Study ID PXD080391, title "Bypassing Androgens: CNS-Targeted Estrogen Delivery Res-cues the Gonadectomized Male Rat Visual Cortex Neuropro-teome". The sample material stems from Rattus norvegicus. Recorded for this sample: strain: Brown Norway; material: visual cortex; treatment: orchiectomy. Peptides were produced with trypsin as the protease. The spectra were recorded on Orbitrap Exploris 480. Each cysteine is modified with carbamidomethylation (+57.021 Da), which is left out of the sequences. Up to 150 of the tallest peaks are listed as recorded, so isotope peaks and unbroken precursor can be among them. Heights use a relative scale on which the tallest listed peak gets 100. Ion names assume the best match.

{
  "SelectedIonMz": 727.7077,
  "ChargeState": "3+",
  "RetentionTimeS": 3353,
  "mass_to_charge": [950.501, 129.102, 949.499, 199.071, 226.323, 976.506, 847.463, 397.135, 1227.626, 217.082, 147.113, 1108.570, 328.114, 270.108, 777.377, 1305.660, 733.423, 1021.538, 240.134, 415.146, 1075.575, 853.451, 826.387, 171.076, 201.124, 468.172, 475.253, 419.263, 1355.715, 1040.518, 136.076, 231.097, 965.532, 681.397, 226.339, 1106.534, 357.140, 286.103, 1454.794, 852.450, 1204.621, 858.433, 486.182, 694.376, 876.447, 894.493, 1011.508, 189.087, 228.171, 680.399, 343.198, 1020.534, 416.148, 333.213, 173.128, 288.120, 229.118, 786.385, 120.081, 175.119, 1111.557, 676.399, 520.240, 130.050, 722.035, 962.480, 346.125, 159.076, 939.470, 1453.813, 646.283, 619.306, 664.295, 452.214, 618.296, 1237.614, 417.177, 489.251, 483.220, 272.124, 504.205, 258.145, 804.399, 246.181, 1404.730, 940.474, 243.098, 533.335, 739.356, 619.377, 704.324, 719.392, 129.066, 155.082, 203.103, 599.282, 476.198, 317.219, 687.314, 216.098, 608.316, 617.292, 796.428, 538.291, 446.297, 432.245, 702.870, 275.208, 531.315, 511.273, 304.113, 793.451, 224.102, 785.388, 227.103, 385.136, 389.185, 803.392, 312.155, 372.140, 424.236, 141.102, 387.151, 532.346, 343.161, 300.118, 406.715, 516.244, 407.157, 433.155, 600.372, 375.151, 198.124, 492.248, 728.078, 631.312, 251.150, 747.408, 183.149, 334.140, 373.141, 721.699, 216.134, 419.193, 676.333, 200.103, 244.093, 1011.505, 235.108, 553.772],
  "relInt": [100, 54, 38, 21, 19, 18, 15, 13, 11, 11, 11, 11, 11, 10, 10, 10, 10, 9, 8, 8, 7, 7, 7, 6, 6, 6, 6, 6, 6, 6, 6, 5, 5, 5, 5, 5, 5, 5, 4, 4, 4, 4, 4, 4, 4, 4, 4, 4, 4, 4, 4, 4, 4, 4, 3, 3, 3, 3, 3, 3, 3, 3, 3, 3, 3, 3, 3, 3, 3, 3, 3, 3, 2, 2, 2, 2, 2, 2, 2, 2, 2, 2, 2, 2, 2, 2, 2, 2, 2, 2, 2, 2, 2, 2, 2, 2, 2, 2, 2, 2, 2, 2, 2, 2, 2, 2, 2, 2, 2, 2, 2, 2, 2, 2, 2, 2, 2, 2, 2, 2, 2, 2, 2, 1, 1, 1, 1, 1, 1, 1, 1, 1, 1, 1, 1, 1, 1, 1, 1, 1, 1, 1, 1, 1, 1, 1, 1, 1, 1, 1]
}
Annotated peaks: 147.113 [y1 +K], 275.208 [y2 +K], 419.263 [y4 +GS], 532.346 [y5 +L], 619.377 [y6 +S], 676.399 [y7 +G], 733.423 [y8 +G], 847.463 [y9 +N], 424.236 [y9++], 976.506 [y10 +E], 1075.575 [y11 +V], 538.291 [y11++], 1204.621 [y12 +E], 1305.660 [y13 +T], 1404.730 [y14 +V], 702.870 [y14++], 962.480 [y19++], 258.145 [b2 +EK], 664.295 [b6], 777.377 [b7 +L], 876.447 [b8 +V], 489.251 [b9++ +T], 1106.534 [b10 +E], 553.772 [b10++], 129.102 [y1-H2O], 240.134 [b2-H2O], 483.220 [b5-H2O], 646.283 [b6-H2O], 858.433 [b8-H2O], 721.699 [precursor-H2O+++], 722.035 [precursor-NH3+++], 244.093 [int(GAD)], 343.161 [int(VEN)], 407.157 [int(GADY)], 136.076 [imm(Y)]
Call: EKGADYLVTEVENGGSLGSKK (prob. 99%)
Elemental formula: C93H153N25O35
Explained intensity: 28%
Precursor neutral mass: 2180.101 Da
Another precursor seems to contribute: VKDFATVYVDAVK (2+, m/z 727.90): 228.171 [b2], 246.181 [y2], 317.219 [y3], 343.198 [b3], 432.245 [y4], 531.315 [y5], 694.376 [y6], 793.451 [y7], 894.493 [y8], 965.532 [y9], 1227.626 [y11], 1355.715 [y12]